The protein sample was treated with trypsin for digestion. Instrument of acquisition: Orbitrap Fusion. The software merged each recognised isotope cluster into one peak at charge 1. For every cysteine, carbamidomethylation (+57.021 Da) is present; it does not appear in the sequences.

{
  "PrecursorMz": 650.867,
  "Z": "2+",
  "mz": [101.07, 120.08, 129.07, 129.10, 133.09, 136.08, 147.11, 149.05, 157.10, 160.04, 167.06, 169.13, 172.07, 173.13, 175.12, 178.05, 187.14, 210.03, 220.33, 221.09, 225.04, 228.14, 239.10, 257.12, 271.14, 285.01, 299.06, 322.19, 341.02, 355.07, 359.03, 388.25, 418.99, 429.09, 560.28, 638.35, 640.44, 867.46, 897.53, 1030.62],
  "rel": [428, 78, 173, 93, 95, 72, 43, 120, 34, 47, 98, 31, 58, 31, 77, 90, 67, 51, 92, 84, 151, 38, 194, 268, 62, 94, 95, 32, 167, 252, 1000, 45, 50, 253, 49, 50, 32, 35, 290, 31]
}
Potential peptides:
* GAQFPVALEGALK (90%)
Modified residues: none | Calculated mass: 1299.7187 Da | Explained intensity: 28% | Cleavages seen: 5 of 12 | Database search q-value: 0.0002 | Neutral mass: 1299.719 Da
Peak identities:
a2	101.07
immonium F	120.08
b2	129.07
y1-H2O	129.10
y1	147.11
b3	257.12
y4	388.25
y9	897.53